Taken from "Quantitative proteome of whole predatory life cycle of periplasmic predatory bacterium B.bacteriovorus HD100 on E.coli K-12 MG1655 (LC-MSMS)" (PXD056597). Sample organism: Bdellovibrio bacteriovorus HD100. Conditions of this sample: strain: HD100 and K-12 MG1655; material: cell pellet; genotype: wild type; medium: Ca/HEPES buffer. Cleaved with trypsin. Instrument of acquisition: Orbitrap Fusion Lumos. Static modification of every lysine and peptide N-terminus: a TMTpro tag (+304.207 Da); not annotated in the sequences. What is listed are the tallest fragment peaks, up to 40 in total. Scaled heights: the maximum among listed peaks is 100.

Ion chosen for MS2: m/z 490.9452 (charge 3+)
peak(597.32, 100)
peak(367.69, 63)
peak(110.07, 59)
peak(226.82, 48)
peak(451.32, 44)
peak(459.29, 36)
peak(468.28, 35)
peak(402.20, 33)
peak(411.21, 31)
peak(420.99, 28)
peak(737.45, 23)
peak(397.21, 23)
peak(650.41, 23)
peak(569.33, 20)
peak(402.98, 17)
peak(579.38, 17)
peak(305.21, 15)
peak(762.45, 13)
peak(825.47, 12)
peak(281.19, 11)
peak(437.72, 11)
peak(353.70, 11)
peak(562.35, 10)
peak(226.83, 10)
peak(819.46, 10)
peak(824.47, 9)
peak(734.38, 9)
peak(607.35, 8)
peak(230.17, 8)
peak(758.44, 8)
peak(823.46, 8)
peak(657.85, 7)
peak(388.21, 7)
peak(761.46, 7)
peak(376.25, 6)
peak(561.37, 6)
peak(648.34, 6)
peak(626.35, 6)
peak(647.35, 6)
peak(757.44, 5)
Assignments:
m/z 451.32: y1 +K
m/z 579.38: y2 +Q
m/z 650.41: y3 +A
m/z 737.45: y4 +S
m/z 468.28: b1 +Y
m/z 597.32: b2 +E
m/z 734.38: b3 +H
m/z 367.69: b3^2+
m/z 411.21: b4^2+ +S
m/z 561.37: y2-H2O
m/z 562.35: y2-NH3
m/z 402.20: b4-H2O^2+
m/z 437.72: b5-H2O^2+
m/z 569.33: a2
m/z 110.07: imm(H)
m/z 305.21: tag ion
First choice: YEHSAQK, 99%
Modified residues: only the fixed ones | Formula: C53[13C]14H105N13[15N]4O19 | Calculated mass: 1469.8124 Da | Precursor error: +0.9 ppm | Share of listed intensity explained: 62% | Bond coverage: 6 of 6 | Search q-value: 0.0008 | Species: Bdellovibrio bacteriovorus